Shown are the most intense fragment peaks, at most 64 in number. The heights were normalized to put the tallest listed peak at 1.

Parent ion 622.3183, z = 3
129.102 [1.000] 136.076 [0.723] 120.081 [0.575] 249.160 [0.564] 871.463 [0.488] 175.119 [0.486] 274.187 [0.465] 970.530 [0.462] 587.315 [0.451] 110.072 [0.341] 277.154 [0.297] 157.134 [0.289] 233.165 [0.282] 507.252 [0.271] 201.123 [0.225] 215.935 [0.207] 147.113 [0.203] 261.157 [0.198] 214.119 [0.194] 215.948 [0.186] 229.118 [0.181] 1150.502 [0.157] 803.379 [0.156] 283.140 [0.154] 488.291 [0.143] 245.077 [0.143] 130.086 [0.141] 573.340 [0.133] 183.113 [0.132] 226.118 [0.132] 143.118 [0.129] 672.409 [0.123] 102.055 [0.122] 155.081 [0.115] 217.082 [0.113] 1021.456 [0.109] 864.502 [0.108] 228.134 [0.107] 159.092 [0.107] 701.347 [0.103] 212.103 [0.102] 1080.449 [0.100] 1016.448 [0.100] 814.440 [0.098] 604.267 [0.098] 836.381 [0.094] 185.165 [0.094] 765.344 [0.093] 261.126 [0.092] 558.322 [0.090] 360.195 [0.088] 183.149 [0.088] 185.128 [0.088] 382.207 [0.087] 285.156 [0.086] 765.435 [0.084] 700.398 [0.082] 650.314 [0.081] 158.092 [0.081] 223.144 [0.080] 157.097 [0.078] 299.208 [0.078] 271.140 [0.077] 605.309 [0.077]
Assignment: AIKM[+15.9949]LVLDEADEM[+15.9949]LNK, fairly high
PTMs: oxidation on M4 and oxidation on M13 | Error: +0.5 ppm | Intensity explained: 23% | Observed mass: 1863.933 Da | Order not shown by the fragments: A1-I2, K3-L5, D8-E9, E12-L14
Labelled peaks:
129.102 [1.000](y1-H2O) 136.076 [0.723](?) 120.081 [0.575](?) 249.160 [0.564](?) 871.463 [0.488](?) 175.119 [0.486](?) 274.187 [0.465](?) 970.530 [0.462](?) 587.315 [0.451](?) 110.072 [0.341](?) 277.154 [0.297](?) 157.134 [0.289](a2) 233.165 [0.282](?) 507.252 [0.271](?) 201.123 [0.225](?) 215.935 [0.207](?) 147.113 [0.203](y1) 261.157 [0.198](y2) 214.119 [0.194](?) 215.948 [0.186](?) 229.118 [0.181](?) 1150.502 [0.157](?) 803.379 [0.156](?) 283.140 [0.154](?) 488.291 [0.143](?) 245.077 [0.143](?) 130.086 [0.141](y1-NH3) 573.340 [0.133](b5) 183.113 [0.132](?) 226.118 [0.132](?) 143.118 [0.129](?) 672.409 [0.123](b6) 102.055 [0.122](immonium E) 155.081 [0.115](?) 217.082 [0.113](?) 1021.456 [0.109](?) 864.502 [0.108](?) 228.134 [0.107](?) 159.092 [0.107](?) 701.347 [0.103](y6-CH4SO) 212.103 [0.102](?) 1080.449 [0.100](y9) 1016.448 [0.100](y9-CH4SO) 814.440 [0.098](?) 604.267 [0.098](?) 836.381 [0.094](y7) 185.165 [0.094](?) 765.344 [0.093](y6) 261.126 [0.092](?) 558.322 [0.090](?) 360.195 [0.088](?) 183.149 [0.088](?) 185.128 [0.088](b2) 382.207 [0.087](?) 285.156 [0.086](?) 765.435 [0.084](?) 700.398 [0.082](?) 650.314 [0.081](y5) 158.092 [0.081](?) 223.144 [0.080](?) 157.097 [0.078](?) 299.208 [0.078](?) 271.140 [0.077](?) 605.309 [0.077](?)

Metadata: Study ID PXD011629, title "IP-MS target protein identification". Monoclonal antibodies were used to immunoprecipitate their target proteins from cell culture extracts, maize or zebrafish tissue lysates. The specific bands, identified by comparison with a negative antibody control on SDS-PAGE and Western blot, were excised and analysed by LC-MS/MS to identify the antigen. Recorded for this sample: material: SDS-PAGE gel band of immunoprecipitate; treatment: immunoprecipitation with monoclonal antibody; extract: antibody pull-down, in-gel digest. The sample was digested using trypsin. Precursors were fragmented using HCD.